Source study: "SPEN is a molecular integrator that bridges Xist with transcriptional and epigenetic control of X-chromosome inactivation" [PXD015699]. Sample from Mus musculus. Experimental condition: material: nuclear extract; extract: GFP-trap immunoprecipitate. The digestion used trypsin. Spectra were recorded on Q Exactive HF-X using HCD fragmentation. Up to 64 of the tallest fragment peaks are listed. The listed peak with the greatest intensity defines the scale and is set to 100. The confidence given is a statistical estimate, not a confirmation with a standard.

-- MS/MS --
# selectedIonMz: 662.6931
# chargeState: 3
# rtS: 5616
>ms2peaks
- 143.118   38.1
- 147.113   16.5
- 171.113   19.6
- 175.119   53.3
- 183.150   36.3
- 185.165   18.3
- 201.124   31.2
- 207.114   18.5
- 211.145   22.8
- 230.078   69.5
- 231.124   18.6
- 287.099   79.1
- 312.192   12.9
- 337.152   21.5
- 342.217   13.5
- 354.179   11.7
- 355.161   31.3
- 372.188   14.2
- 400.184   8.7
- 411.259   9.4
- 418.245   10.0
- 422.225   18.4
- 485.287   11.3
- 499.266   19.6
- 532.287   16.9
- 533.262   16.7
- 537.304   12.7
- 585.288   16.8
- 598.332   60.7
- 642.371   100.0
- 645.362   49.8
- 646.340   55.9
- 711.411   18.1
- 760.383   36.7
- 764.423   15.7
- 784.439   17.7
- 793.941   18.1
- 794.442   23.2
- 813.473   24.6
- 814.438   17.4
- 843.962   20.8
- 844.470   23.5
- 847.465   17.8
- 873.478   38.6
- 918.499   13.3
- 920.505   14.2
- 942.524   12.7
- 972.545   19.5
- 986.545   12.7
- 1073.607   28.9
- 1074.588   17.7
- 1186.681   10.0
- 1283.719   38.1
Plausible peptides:
* DNGIFGVPLTVLLDNDRK, confident, 99%
Formula: C88H144N24O28 | Theoretical neutral mass: 1985.0582 Da | Precursor mass error: -0.4 ppm | Cleavages seen: 12 of 17 | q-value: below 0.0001 | Protein: Rho GTPase-activating protein 28 (Arhgap28, Q8BN58) | Position in protein: 378-395
Fragment matches: 147.113 (y1) | 418.245 (y3) | 532.287 (y4) | 760.383 (y6) | 873.478 (y7) | 972.545 (y8) | 1073.607 (y9) | 537.304 (y9^2+) | 1186.681 (y10) | 1283.719 (y11) | 642.371 (y11^2+) | 793.941 (y14^2+) | 230.078 (b2) | 287.099 (b3) | 400.184 (b4) | 372.188 (y6-NH3^2+) | 711.411 (y13-H2O^2+) | 312.192 (internal PLT) | 411.259 (internal VPLT) | 794.442 (y14^2+ isotope)